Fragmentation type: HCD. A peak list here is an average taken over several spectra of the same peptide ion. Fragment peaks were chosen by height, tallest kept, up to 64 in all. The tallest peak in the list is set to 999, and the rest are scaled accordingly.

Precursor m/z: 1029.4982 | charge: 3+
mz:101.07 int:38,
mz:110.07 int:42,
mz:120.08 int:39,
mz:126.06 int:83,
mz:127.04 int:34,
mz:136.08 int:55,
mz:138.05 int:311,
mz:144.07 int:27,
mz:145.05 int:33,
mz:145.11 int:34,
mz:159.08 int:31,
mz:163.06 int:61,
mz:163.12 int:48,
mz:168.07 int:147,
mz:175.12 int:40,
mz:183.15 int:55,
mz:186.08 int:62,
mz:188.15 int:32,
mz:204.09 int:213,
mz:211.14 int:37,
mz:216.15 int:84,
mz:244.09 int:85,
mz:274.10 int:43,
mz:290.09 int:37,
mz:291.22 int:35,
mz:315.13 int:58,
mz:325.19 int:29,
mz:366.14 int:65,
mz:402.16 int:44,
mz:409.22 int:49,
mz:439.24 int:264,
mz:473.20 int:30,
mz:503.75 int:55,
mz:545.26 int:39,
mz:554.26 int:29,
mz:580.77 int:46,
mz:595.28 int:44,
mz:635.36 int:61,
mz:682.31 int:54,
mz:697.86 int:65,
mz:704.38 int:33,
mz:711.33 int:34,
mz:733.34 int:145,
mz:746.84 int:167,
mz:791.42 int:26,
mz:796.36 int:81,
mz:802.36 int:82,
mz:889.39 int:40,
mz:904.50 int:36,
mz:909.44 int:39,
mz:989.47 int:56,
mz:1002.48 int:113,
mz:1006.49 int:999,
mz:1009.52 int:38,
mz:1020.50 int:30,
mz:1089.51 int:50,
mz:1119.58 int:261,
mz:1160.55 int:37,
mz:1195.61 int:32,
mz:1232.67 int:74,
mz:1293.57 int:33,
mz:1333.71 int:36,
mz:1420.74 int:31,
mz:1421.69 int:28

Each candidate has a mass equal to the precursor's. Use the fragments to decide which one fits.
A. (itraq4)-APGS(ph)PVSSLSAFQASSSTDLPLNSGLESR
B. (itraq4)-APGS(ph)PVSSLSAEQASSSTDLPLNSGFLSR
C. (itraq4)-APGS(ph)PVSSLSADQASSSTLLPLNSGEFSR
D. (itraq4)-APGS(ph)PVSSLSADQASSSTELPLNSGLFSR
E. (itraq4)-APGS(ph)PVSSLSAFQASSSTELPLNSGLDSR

Option C. The matched b and y ions number 4 for A, 4 for B, 16 for C, 10 for D and 4 for E.

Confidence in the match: confident
Ion assignments: 101.07 [imm(Q)]; 120.08 [imm(F)]; 145.11 [cleaved tag]; 159.08 [int(SA)]; 175.12 [y1]; 183.15 [int(LP-CO)]; 188.15 [a1]; 211.14 [int(LP)]; 216.15 [b1]; 244.09 [int(DQ)]; 274.10 [int(SAD)]; 315.13 [int(ADQ)]; 325.19 [int(PLN)]; 402.16 [int(SADQ)]; 409.22 [y3]; 439.24 [b4-H3PO4]; 503.75 [y9²⁺]; 595.28 [y5]; 635.36 [b6-H3PO4]; 682.31 [y6]; 733.34 [b6]; 796.36 [y7]; 802.36 [b7-H2O]; 889.39 [b8-H2O]; 909.44 [y8]; 989.47 [y9-NH3]; 1002.48 [b9-H2O]; 1006.49 [y9]; 1020.50 [b9]; 1089.51 [b10-H2O]; 1119.58 [y10]; 1160.55 [b11-H2O]; 1195.61 [b12-H3PO4]; 1232.67 [y11]; 1293.57 [b12]; 1333.71 [y12]; 1420.74 [y13]